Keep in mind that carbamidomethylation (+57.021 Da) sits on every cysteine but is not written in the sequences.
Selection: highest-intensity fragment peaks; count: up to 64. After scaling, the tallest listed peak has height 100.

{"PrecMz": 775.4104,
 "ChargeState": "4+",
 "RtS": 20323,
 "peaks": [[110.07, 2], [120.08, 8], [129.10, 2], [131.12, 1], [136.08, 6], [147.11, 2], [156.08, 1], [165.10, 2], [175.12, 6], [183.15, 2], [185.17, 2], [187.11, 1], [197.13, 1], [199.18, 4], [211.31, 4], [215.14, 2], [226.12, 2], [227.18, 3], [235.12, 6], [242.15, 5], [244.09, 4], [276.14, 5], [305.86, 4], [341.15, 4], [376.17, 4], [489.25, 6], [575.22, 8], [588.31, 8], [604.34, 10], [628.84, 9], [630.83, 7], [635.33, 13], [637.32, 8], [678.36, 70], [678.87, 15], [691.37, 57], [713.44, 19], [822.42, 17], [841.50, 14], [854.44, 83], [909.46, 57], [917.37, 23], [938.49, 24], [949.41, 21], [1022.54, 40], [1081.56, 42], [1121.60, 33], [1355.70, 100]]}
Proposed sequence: FQPSM(ox)QDVQDVLLLIPHVLSPHANVER
Confidence: 0.90
Chemical formula: C138H220N38O41S
Bond coverage: 9 of 26
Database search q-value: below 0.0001
Observed mass: 3097.612 Da
Assignments:
110.07	H immonium
120.08	F immonium
175.12	y1
199.18	int. LL-CO
226.12	int. QP
227.18	int. LL
235.12	int. PH
244.09	int. QD
276.14	b2
588.31	y5
678.36	y12++
822.42	y7
909.46	y8
949.41	b8
1022.54	y9
1121.60	y10
1355.70	y12

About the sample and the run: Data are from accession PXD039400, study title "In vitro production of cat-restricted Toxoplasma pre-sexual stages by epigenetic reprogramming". The study covers Homo sapiens and Toxoplasma gondii RH. Conditions of this sample: strain: RH AP2XII-1 mAID / AP2XI-2 mAID; material: infected human foreskin fibroblast cells; genotype: AP2XII-1 and AP2XI-2 conditional double knockdown (auxin-inducible degron); treatment: indole-3-acetic acid (AP2 depletion); time: 48 h; medium: DMEM with 10% fetal bovine serum. Enzyme: trypsin. The instrument in this experiment was Q Exactive HF.